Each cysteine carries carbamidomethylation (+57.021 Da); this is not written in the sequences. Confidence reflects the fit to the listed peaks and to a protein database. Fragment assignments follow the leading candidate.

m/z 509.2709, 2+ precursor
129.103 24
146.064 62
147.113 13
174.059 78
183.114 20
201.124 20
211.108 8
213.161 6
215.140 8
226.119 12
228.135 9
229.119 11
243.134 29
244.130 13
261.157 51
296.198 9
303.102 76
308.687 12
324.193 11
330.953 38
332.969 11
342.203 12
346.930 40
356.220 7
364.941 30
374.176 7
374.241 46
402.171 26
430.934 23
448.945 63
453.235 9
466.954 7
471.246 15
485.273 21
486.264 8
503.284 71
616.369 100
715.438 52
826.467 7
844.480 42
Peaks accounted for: y1-H2O = 129.103, a1 = 146.064, y1 = 147.113, b1 = 174.059, internal EV-CO = 201.124, internal EV-H2O = 211.108, internal VI = 213.161, internal IE-CO = 215.140, internal LN = 228.135, internal EV = 229.119, internal IE = 243.134, y2-NH3 = 244.130, y2 = 261.157, b2 = 303.102, y5 2+ = 308.687, internal EVI-H2O = 324.193, internal EVI = 342.203, internal IEL = 356.220, a3 = 374.176, y3 = 374.241, b3 = 402.171, internal EVIE = 471.246, y4-H2O = 485.273, y4 = 503.284, y5 = 616.369, y6 = 715.438, y7-H2O = 826.467, y7 = 844.480
Sequences that fit:
* (ac)-MEVIELNK (confident)
PTMs: acetylation on the N-terminus | Calculated mass: 1016.5212 Da | Matched intensity: 76% | Bonds covered: 7 of 7 | From protein: Stathmin-4 (STMN4, Q9H169) | Protein positions: 50-57 | Residues the ladder does not order: none

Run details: organism=Homo sapiens. The data were collected using HCD fragmentation.